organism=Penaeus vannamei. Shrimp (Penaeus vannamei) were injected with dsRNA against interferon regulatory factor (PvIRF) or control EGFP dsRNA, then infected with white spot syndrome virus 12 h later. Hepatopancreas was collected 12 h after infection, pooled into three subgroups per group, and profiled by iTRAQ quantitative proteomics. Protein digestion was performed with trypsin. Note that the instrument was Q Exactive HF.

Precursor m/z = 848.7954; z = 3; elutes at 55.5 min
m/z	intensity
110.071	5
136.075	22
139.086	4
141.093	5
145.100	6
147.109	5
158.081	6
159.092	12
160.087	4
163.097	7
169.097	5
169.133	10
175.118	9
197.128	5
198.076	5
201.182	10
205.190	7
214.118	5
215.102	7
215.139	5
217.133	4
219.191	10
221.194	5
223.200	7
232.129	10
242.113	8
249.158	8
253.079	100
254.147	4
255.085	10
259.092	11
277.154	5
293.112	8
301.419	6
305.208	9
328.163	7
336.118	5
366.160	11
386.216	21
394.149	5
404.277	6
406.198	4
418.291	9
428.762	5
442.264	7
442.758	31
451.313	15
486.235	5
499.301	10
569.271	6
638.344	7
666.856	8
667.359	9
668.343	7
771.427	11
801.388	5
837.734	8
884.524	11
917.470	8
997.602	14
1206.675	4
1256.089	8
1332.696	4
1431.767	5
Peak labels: 232.129: y2; 917.470: y9; 771.427: b4; 386.216: b4++; 442.758: b5++; 997.602: b6; 499.301: b6++; 638.344: b8++; 1332.696: b9; 666.856: b9++; 1431.767: b10; 214.118: y2-H2O; 215.102: y2-NH3; 242.113: internal PGS; 254.147: internal GVP; 336.118: internal YDG; 486.235: internal PGSPF; 110.071: H immonium; 136.075: Y immonium; 667.359: b9++ M+1
Proposed peptides:
1. [+304.2054]-HTIDLLYDGVPVPGSPFTVNV: 90%
Formula: C111[13C]7H182N27[15N]O34; Mass error: +2.6 ppm; Backbone bonds with an ion: 8 of 20; From protein: Putative filamin-A isoform X3 (C7M84_021887, A0A423U897); Termini: one end was not made by the enzyme; Residues whose order the peaks leave open: H1-D4, Y7-D8, P11-V12, P13-V19, N20-V21